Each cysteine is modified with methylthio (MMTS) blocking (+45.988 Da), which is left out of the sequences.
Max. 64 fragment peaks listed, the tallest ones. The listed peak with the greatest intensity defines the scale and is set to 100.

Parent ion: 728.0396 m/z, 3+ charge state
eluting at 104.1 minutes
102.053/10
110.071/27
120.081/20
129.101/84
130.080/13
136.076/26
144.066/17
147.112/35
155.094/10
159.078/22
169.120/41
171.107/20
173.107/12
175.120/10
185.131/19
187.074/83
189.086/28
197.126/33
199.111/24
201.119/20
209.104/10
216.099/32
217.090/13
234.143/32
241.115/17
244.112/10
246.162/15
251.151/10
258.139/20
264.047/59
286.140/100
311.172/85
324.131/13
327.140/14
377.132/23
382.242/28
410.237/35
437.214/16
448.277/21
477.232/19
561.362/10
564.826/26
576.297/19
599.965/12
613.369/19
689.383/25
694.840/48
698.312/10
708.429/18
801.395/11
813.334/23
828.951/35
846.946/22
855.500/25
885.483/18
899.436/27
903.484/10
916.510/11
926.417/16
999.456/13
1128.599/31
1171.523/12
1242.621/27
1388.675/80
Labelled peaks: 147.112 [y1 +K] | 234.143 [y2 +S] | 477.232 [y4 +NE] | 576.297 [y5 +V] | 689.383 [y6 +L] | 916.510 [y8 +NI] | 1128.599 [y10 +PD] | 846.946 [y15(2+)] | 903.484 [y16(2+) +L] | 264.047 [b2 +CN] | 377.132 [b3 +I] | 698.312 [b6 +LHA] | 813.334 [b7 +D] | 926.417 [b8 +I] | 129.101 [y1-H2O] | 324.131 [int. HAD] | 437.214 [int. LHAD] | 110.071 [imm H]
Sequence: CNILHADIKPDNILVNESK
Est. probability: 0.99
Modified residues: only the fixed ones | Theoretical neutral mass: 2181.0922 Da | Cleavages seen: 13 of 18 | From protein: Serine/threonine-protein kinase PRP4 homolog (PRPF4B, A0A8V0Y457) | Protein's organism: Gallus gallus | Precursor neutral mass: 2181.097 Da

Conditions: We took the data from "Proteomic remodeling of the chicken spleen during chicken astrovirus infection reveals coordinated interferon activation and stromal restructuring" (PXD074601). The sample was obtained from Gallus gallus. Sample conditions: strain: specific-pathogen-free White Leghorn; material: spleen; time: 4 days post-infection. The enzyme used for digestion was trypsin. MS used: Q Exactive.